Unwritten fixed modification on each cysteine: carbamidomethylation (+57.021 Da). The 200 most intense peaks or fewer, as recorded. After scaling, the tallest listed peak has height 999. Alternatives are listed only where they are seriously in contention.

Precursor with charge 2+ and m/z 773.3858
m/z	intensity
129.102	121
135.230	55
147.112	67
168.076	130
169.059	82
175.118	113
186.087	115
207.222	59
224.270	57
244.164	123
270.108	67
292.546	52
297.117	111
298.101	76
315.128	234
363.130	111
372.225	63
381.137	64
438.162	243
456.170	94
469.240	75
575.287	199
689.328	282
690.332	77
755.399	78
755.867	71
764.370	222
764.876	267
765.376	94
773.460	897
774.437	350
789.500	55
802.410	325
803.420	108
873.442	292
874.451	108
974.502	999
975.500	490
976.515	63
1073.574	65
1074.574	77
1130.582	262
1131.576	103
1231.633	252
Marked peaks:
175.12: y1 +R
575.29: y5
689.33: y6 +N
802.41: y7 +L
873.44: y8 +A
974.50: y9 +T
1073.57: y10 +V
1130.58: y11 +G
1231.63: y12 +T
186.09: b2 +QG
315.13: b3 +E
168.08: b2-H2O
169.06: b2-NH3
297.12: b3-H2O
298.10: b3-NH3
456.17: b5-NH3
764.37: precursor-H2O^2
764.88: precursor-NH3^2
690.33: y6 M+1
765.38: precursor-NH3^2 M+1
803.42: y7 M+1
874.45: y8 M+1
975.50: y9 M+1
1074.57: y10 M+1
1131.58: y11 M+1
Candidates:
1. QGETGVTALNTNANR | near certain, 99%
Mods: none
Molecular formula: C61H104N22O25
Intensity explained: 66%
Bond coverage: 10 of 14
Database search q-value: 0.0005

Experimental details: The sample: organism: human gut metagenome; material: feces; clinical group: idiopathic REM sleep behaviour disorder. Protease for the digest: trypsin. The spectra were recorded on Q Exactive HF.